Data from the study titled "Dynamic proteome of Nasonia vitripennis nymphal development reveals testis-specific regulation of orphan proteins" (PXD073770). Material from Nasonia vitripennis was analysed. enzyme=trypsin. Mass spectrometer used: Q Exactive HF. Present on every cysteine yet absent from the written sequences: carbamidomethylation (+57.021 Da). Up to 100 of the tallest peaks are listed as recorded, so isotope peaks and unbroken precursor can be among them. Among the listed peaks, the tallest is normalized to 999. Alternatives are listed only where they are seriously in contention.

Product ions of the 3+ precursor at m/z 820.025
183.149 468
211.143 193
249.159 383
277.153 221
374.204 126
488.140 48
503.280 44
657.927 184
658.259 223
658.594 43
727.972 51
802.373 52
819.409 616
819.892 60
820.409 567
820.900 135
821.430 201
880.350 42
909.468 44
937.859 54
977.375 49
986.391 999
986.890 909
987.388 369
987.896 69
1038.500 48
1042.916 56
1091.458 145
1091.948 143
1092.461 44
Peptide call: IYPLPDCDSDEDEDYKEQVK (fairly high)
Formula: C105H156N24O42S; Theoretical neutral mass: 2457.0530 Da; Matched intensity: 66%; Cleavages seen: 9 of 19; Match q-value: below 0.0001; Stretches of unproven order: I1-Y2, C7-D12, D14-K16, Q18-K20
Matched peaks: int(PL-CO) (183.15) | int(PL) (211.14) | a2 (249.16) | b2 (277.15) | b3 (374.20) | int(PDCD) (488.14) | y4 (503.28) | y18+++ (727.97) | y14++ (880.35) | y7 (909.47) | y15++ (937.86) | y16-H2O++ (977.38) | y16++ (986.39) | y16++ 13C (986.89) | y16++ 13C2 (987.39) | y16++ 13C3 (987.90) | y8 (1038.50) | b17++ (1042.92) | y18++ (1091.46)